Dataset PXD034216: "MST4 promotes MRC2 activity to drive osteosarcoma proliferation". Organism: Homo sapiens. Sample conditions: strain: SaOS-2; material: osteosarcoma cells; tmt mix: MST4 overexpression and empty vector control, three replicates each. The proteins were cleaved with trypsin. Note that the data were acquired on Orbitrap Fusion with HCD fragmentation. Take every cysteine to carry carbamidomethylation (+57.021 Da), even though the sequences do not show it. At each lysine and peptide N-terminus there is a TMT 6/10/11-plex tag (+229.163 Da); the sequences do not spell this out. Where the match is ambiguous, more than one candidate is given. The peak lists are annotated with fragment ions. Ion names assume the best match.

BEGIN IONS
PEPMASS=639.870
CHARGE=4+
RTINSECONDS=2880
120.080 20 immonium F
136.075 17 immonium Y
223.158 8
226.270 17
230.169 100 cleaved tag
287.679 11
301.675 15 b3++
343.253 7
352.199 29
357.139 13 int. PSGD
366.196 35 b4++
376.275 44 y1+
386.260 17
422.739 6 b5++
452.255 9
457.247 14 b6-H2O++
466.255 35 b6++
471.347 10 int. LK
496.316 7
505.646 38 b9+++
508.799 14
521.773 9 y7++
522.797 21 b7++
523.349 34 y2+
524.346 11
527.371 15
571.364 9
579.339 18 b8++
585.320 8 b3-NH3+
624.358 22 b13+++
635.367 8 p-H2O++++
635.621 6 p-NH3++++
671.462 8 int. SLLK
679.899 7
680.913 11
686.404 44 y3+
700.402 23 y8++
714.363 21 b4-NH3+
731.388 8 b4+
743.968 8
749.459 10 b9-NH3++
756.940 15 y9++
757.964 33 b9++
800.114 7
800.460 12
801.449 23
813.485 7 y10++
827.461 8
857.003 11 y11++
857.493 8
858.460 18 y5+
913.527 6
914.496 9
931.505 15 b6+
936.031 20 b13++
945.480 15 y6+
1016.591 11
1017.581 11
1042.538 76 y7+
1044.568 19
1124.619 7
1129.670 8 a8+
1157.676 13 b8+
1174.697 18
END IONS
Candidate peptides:
1. RSEELSLLKPSGDYFK | almost certain
PTMs: only the fixed ones | Elemental formula: C108[13C]12H193N24[15N]3O33 | Calculated monoisotopic mass: 2555.4568 Da | Explained intensity: 72% | Taxon: Homo sapiens | Residues whose order the peaks leave open: R1-E3, G12-D13